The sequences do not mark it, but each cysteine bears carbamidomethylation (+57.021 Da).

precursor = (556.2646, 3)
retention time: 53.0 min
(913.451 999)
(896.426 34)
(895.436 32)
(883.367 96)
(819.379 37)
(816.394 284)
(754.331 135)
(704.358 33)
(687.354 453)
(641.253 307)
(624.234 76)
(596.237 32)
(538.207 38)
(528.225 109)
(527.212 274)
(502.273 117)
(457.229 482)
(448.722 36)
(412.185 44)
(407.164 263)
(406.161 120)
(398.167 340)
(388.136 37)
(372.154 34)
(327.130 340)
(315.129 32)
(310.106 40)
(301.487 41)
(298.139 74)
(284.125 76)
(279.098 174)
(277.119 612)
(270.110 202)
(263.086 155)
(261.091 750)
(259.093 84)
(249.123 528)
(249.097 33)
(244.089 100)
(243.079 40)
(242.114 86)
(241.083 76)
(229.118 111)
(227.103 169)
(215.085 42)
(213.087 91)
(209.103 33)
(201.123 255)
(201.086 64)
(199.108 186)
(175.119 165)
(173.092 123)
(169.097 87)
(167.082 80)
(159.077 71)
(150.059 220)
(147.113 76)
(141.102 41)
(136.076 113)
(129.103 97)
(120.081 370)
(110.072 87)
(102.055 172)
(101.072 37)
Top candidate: (+26)-NEGAENIPEGQAQQR
P(correct): 0.85
Calculated mass: 1665.7707 Da
Precursor error: +0.8 ppm
Intensity explained: 50%
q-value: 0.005
Protein: Y-box-binding protein 1 (YBX1, Q06066)
Protein positions: 168-182
Observed mass: 1665.772 Da
Order taken from the database: N1-E2, G10-Q11, A12-Q14
Annotated peaks: 101.072 immonium Q, 102.055 immonium E, 173.092 internal-AE-CO, 175.119 y1, 199.108 internal-PE-CO, 201.086 internal-AE, 227.103 internal-PE, 242.114 a2, 270.110 b2, 284.125 internal-PEG, 310.106 b3-NH3, 315.129 internal-AEN, 327.130 b3, 372.154 internal-GAEN, 398.167 b4, 412.185 internal-PEGQ, 457.229 y8++, 502.273 y4, 527.212 b5, 641.253 b6, 687.354 y6, 754.331 b7, 816.394 y7, 895.436 y8-H2O, 896.426 y8-NH3, 913.451 y8

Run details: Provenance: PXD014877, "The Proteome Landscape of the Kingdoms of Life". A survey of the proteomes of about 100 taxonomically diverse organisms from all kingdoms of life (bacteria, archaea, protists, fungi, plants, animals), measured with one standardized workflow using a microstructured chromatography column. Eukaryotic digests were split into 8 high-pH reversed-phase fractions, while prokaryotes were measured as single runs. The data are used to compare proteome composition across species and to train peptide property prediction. Sample conditions: organism: Gallus gallus; fraction: high-pH fraction 7. Digestion of the proteins employed trypsin. Spectra from Q Exactive, fragmentation method HCD.